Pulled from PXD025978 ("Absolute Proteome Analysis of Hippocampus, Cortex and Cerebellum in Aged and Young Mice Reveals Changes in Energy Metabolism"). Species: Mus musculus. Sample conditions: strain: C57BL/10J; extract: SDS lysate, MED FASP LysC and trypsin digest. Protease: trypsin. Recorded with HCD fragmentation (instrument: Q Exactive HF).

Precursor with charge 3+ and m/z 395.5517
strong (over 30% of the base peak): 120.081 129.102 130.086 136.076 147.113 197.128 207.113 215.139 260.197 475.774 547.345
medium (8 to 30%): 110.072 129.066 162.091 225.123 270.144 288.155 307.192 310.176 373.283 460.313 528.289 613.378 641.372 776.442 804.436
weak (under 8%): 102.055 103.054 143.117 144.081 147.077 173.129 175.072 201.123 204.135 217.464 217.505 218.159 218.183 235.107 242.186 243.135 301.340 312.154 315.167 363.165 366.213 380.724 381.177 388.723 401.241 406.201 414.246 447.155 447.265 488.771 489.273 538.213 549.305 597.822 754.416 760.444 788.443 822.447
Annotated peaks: 147.11: y(1) +K, 310.18: y(2) +Y, 447.27: y(7)++, 475.77: y(8)++ +G, 549.31: y(9)++ +F, 235.11: b(2) +SF, 129.10: y(1)-H2O, 130.09: y(1)-NH3, 147.08: y(2)-NH3++, 207.11: a(2), 414.25: int(GSLR), 120.08: immonium F, 136.08: immonium Y
Candidate sequences:
1) SFGSLRNIYK	98%
Modified residues: none
Molecular formula: C54H85N15O15
Calculated monoisotopic mass: 1183.6350 Da
Precursor mass error: -1.4 ppm
Intensity explained: 42%
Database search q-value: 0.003
Protein match: Arf-GAP with GTPase, ANK repeat and PH domain-containing protein 2 (Agap2, Q3UHD9)
Protein positions: 856-865
Protein's organism: Mus musculus
Neutral mass: 1183.633 Da
Order not fixed by the main ion series: S4-I8